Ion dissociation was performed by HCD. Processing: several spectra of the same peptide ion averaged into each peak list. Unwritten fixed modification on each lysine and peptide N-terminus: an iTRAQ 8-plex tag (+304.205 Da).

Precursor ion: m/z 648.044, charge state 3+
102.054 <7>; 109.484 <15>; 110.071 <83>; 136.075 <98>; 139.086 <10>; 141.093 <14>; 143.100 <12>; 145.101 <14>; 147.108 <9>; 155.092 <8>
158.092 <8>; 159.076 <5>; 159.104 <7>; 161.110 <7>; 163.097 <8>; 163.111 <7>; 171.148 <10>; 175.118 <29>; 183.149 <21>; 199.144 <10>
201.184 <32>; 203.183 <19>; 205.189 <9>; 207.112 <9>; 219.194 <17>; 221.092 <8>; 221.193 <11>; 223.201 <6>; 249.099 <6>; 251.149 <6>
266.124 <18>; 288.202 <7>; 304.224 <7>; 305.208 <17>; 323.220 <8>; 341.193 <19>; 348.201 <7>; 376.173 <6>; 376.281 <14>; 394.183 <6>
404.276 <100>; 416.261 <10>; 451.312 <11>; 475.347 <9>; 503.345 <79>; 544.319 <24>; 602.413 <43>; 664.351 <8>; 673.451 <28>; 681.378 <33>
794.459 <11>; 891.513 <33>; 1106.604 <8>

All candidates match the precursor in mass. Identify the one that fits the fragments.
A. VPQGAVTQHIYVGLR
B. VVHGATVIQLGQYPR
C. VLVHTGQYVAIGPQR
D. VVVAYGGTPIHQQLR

It's D: VVVAYGGTPIHQQLR.

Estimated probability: 0.99
Identified fragments: imm H = 110.071, imm Y = 136.075, y1-NH3 = 158.092, int(GT) = 159.076, int(VV-CO) = 171.148, y1 = 175.118, int(VV) = 199.144, int(YG) = 221.092, int(IH) = 251.149, int(HQ) = 266.124, y2 = 288.202, cleaved tag = 305.208, y5^2 = 341.193, int(PIH) = 348.201, a1 = 376.281, int(HQQ) = 394.183, b1 = 404.276, y3 = 416.261, a2 = 475.347, b2 = 503.345, y4 = 544.319, b3 = 602.413, y5-NH3 = 664.351, b4 = 673.451, y5 = 681.378, y6 = 794.459, y7 = 891.513, y10 = 1106.604